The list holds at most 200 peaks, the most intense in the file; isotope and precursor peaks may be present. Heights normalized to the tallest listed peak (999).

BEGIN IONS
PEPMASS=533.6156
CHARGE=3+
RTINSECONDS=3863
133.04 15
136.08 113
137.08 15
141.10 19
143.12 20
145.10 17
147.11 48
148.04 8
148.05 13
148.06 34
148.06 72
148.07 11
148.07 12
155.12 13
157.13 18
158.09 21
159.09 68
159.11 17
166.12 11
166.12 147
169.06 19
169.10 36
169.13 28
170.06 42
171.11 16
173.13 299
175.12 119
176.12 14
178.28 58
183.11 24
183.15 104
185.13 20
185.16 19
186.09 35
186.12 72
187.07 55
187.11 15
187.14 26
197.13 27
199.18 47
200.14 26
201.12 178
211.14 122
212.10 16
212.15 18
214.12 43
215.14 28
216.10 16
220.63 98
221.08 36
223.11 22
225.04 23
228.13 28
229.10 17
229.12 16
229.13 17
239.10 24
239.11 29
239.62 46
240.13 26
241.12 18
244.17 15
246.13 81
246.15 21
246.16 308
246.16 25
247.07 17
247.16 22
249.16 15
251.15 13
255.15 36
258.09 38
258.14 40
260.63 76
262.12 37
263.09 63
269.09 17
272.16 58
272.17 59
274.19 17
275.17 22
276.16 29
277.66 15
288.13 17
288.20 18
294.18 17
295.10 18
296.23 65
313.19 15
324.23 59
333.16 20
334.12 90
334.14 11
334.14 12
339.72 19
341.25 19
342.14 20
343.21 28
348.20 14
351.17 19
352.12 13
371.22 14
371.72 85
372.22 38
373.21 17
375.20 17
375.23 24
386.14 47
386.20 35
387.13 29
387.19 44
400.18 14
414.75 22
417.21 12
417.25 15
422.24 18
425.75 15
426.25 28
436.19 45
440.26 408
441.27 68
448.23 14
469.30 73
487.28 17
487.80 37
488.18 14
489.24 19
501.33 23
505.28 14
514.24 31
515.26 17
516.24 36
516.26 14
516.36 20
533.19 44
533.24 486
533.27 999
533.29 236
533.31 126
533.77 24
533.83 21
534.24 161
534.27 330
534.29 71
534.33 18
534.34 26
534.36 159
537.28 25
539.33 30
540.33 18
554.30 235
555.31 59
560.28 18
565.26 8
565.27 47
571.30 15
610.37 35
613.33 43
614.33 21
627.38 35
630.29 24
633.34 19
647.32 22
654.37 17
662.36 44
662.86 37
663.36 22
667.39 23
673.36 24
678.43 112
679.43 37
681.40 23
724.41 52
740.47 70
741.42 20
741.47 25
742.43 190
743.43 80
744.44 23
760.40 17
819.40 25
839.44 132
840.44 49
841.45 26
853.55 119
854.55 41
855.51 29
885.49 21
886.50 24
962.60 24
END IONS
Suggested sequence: SLGQFNLDGINPAPR, firm, 99%
Chemical formula: C70H111N21O22
Calculated mass: 1597.8213 Da
Precursor mass error: +2.3 ppm
Matched intensity: 22%
Backbone bonds with an ion: 12 of 14
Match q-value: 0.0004
Organism: Escherichia coli
Order not fixed by the main ion series: S1-L2, F5-N6
Fragment assignments: 175.12 -> y1; 272.17 -> y2; 343.21 -> y3; 440.26 -> y4; 220.63 -> y4++; 554.30 -> y5; 277.66 -> y5++; 667.39 -> y6; 724.41 -> y7; 839.44 -> y8; 201.12 -> b2; 258.14 -> b3; 386.20 -> b4; 647.32 -> b6; 760.40 -> b7; 158.09 -> y1-NH3; 255.15 -> y2-NH3; 537.28 -> y5-NH3; 183.11 -> b2-H2O; 240.13 -> b3-H2O; 515.26 -> b5-H2O; 516.24 -> b5-NH3; 630.29 -> b6-NH3; 173.13 -> a2; 333.16 -> int(GQF); 375.20 -> int(FNL); 400.18 -> int(NLDG); 176.12 -> y1 M+1; 441.27 -> y4 M+1; 555.31 -> y5 M+1; 840.44 -> y8 M+1

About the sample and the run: Material from Escherichia coli was analysed. Proteolysis was carried out with trypsin. Measured on Orbitrap Fusion Lumos.